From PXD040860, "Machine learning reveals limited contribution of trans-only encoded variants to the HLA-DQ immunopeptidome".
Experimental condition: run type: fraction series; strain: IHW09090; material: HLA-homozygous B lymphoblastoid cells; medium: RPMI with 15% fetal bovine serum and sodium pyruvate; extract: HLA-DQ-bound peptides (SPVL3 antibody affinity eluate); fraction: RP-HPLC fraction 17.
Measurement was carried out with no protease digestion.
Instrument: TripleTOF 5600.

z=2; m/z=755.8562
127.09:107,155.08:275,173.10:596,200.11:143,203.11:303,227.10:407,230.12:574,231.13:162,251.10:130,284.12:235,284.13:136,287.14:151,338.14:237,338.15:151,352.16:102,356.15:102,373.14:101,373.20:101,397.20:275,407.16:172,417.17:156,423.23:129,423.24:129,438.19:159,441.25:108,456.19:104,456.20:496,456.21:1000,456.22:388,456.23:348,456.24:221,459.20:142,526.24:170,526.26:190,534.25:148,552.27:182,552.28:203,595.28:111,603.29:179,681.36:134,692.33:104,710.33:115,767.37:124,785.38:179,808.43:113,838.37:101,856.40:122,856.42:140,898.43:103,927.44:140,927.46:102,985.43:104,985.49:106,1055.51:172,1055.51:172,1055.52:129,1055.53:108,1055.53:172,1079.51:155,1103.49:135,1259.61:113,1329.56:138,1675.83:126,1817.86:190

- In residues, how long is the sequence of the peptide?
  16 residues.

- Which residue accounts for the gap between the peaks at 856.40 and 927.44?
  That is a gap of 71.04, so it matches alanine (A) (residue mass 71.04).

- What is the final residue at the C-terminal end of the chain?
  Glycine, i.e. G.

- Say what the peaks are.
  y2-H2O: 155.08
y2: 173.10
b2: 227.10
y3: 230.12
internal-SAGA: 287.14
b3-H2O: 338.14
b3: 356.15
y5-H2O: 438.19
y5: 456.21
b5-H2O: 552.27
b7-H2O: 710.33
b8-H2O: 767.37
b8: 785.38
b9: 856.40
b10: 927.44
b11: 1055.51

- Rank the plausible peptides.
  EPELTSAGAAQPEGPG
Match confidence: 0.99

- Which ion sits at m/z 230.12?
  The signal at m/z 230.12 is annotated y3: the last 3 residues (GPG), charge 1+.

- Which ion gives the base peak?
  It is y5 at m/z 456.21: the last 5 residues (PEGPG), charge 1+.